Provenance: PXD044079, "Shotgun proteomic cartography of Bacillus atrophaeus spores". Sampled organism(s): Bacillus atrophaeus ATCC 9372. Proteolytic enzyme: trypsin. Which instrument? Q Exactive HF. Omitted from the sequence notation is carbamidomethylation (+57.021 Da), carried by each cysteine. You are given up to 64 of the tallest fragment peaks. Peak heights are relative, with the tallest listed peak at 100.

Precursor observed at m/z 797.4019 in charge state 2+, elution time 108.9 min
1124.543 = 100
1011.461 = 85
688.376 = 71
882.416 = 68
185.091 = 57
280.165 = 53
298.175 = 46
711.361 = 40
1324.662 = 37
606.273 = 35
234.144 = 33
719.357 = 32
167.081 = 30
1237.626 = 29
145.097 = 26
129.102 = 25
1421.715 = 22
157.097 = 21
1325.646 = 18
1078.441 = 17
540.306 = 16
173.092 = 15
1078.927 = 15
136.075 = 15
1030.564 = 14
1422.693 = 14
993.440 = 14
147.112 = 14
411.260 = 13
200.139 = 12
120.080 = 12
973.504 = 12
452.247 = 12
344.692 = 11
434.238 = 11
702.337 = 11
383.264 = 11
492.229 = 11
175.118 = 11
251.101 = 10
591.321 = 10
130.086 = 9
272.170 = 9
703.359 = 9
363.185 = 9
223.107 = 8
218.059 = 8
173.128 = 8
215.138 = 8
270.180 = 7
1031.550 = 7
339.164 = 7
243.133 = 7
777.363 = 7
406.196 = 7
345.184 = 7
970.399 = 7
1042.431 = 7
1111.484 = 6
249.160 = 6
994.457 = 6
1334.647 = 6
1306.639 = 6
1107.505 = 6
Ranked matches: {"TAPSILEYLNEESK": "99%"}
Modifications: none
Molecular formula: C70H112N16O26
Theoretical neutral mass: 1592.7934 Da
Cleavages seen: 12 of 13
From protein: Histidine--tRNA ligase (hisS, A0ABM5LZI4)
Protein's organism: Bacillus atrophaeus
Measured neutral mass: 1592.789 Da
Order taken from the database: T1-A2
Explained peaks:
* 129.102 = y1-H2O
* 130.086 = y1-NH3
* 136.075 = Y immonium
* 145.097 = a2
* 147.112 = y1
* 157.097 = internal PS-CO
* 167.081 = internal PS-H2O
* 173.092 = b2
* 185.091 = internal PS
* 215.138 = internal LE-CO
* 234.144 = y2
* 243.133 = internal LE
* 280.165 = internal PSI-H2O
* 298.175 = internal PSI
* 339.164 = b4-H2O
* 363.185 = y3
* 406.196 = internal LEY
* 411.260 = internal PSIL
* 452.247 = b5-H2O
* 492.229 = y4
* 540.306 = internal PSILE
* 606.273 = y5
* 711.361 = y12(2+)
* 719.357 = y6
* 882.416 = y7
* 1011.461 = y8
* 1124.543 = y9
* 1237.626 = y10
* 1306.639 = y11-H2O
* 1324.662 = y11
* 1421.715 = y12